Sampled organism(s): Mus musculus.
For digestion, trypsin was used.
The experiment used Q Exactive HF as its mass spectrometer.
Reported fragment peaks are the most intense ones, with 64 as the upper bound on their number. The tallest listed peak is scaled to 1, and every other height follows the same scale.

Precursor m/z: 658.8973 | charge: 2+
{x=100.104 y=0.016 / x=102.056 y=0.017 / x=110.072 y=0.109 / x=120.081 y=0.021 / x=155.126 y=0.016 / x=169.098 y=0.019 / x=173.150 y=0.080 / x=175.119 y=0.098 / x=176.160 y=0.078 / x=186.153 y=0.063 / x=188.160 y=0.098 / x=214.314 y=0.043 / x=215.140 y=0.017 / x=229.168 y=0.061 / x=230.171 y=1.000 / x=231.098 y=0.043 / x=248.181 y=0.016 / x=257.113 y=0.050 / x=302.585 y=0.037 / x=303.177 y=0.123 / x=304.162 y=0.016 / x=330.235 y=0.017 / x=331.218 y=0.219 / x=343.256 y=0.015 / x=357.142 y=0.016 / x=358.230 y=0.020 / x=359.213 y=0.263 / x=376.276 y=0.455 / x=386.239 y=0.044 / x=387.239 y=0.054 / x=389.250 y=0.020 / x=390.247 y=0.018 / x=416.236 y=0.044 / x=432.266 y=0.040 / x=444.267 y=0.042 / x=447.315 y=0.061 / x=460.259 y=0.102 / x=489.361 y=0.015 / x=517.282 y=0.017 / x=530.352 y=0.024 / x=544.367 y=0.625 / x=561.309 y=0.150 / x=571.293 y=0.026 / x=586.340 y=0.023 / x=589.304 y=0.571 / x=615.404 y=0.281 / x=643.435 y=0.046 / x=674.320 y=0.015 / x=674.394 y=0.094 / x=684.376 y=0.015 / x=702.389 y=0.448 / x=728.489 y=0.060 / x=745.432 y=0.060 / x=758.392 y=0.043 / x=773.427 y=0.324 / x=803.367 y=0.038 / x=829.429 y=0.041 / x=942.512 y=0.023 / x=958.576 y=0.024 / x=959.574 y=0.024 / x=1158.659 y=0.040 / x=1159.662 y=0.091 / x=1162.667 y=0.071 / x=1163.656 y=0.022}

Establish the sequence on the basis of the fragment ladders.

A neutral mass of 1315.780 Da follows from the precursor at m/z 658.8973 with charge 2+.

y ladder, starting at 19.018 for water plus a proton, read from the C-terminus:
y1 376.276: +357.258 = K(+229.16)
y2 447.315: +71.039 = A
y3 544.367: +97.052 = P
y4 615.404: +71.037 = A
y5 728.489: +113.085 = L/I
y7 958.576: +230.087 = a gap that could be E + T
Last y ion to whole peptide (MH+): 358.21 = E with the terminal +229.16

b-ion series, N-terminus onward, starting at 1.007 (a proton):
b1 359.213: +358.206 = E with the terminal +229.16
b2 460.259: +101.046 = T
b3 589.304: +129.045 = E
b4 702.389: +113.085 = L/I
b5 773.427: +71.038 = A
Interval from the last b ion to the full peptide (MH+ less H2O): 525.35 = residues not identified by this step

Spectrum assigned to [TMT6plex]-ETELAPAK[TMT6plex] (calc. 1315.775 Da). The ladders do not distinguish L from I.

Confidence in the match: 99%
Fragment ions: 230.171 [intact tag]; 544.367 [y3]; 589.304 [b3]; 376.276 [y1]; 702.389 [b4]; 773.427 [b5]; 615.404 [y4]; 359.213 [b1]; 331.218 [a1]; 561.309 [a3]; 460.259 [b2]; 674.394 [a4]; 447.315 [y2]; 745.432 [a5]; 728.489 [y5]; 231.098 [int TE]; 432.266 [a2]; 571.293 [b3-H2O]; 959.574 [y7 iso1]; 958.576 [y7]; 169.098 [int AP]; 102.056 [immonium E]; 684.376 [b4-H2O]